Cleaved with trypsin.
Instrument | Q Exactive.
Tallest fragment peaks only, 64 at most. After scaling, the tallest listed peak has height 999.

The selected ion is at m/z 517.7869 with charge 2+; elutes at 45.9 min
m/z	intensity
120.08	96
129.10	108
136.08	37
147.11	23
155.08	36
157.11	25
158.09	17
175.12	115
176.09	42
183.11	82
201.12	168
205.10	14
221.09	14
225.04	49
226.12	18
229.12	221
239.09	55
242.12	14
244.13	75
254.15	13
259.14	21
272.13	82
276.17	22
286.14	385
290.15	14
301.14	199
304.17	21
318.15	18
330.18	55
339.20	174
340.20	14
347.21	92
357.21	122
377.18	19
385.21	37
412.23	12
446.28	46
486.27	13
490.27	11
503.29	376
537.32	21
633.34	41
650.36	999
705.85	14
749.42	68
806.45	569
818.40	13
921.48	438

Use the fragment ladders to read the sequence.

The precursor's neutral mass is 1033.559 Da, given m/z 517.7869 and charge 2+.

y series, C-terminal end first, starting from the mass of water plus a proton (19.018):
y1 175.12: +156.10 = R
y2 276.17: +101.05 = T
y3 347.21: +71.04 = A
y4 446.28: +99.07 = V
y5 503.29: +57.01 = G
y6 650.36: +147.07 = F
y ion 806.45: +156.09 = perhaps R, or G + V (order unknown)
y ion 921.48: +115.03 = D
End of the y ladder to MH+: 113.09 = L/I

We read the b series from the N-terminus, starting from a proton (1.007):
b2 229.12: +228.11 = perhaps D + L/I, or E + V, or M + P (order unknown)
b3 286.14: +57.02 = G
b4 385.21: +99.07 = V

Answer: the peptide is IDGVFGVATR, with calculated mass 1033.556 Da. Telling L from I takes more than these masses.

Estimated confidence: near certain
Annotated peaks: y(6) (650.36) | y(8) (806.45) | y(9) (921.48) | b(3) (286.14) | y(5) (503.29) | b(2) (229.12) | a(2) (201.12) | a(4) (357.21) | y(1) (175.12) | immonium F (120.08) | y(3) (347.21) | internal-DGV (272.13) | y(3)-NH3 (330.18) | y(4) (446.28) | y(6)-NH3 (633.34) | b(4) (385.21) | y(2) (276.17) | y(2)-NH3 (259.14) | internal-GVF (304.17) | y(1)-NH3 (158.09) | internal-FG (205.10) | y(5)-NH3 (486.27)